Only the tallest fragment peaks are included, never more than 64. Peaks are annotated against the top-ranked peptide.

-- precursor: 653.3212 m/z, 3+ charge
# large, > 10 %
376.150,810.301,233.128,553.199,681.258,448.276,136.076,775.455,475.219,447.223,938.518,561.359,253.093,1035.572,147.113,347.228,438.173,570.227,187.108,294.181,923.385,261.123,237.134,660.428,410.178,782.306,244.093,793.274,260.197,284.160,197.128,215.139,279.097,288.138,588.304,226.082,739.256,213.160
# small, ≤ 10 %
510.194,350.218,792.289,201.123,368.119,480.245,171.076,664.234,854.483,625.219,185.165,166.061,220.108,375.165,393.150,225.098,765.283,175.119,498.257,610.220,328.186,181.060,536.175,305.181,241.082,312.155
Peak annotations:
147.113  y(1) +K
260.197  y(2) +L
347.228  y(3) +S
448.276  y(4) +T
561.359  y(5) +I
660.428  y(6) +V
775.455  y(7) +D
938.518  y(8) +Y
1035.572  y(9) +P
438.173  b(4)
553.199  b(5) +D
681.258  b(6) +Q
810.301  b(7) +E
923.385  b(8) +L
536.175  b(5)-NH3
664.234  b(6)-NH3
792.289  b(7)-H2O
793.274  b(7)-NH3
410.178  a(4)
782.306  a(7)
185.165  internal VI-CO
197.128  internal IT-H2O
201.123  internal SL
213.160  internal VI
215.139  internal IT
225.098  internal DH-CO
233.128  internal PY-CO
244.093  internal DQ
253.093  internal DH
261.123  internal PY
279.097  internal YD
328.186  internal DVI
368.119  internal DHD
376.150  internal PYD
475.219  internal PYDV
510.194  internal HDQE
588.304  internal PYDVI
136.076  imm. Y
Interpretation: ANDHDQELPYDVITSLK (0.99)
Elemental formula: C85H132N22O31; Mass error: -0.6 ppm; Cleavages seen: 13 of 16; Precursor neutral mass: 1956.942 Da; Peptide ends: one end was not made by the enzyme

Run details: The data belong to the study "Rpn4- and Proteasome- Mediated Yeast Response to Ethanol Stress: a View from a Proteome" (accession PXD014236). Material from Saccharomyces cerevisiae was analysed. Sample details: medium: YPD. Enzymatic digestion was performed using trypsin. Spectra were acquired on Q Exactive HF.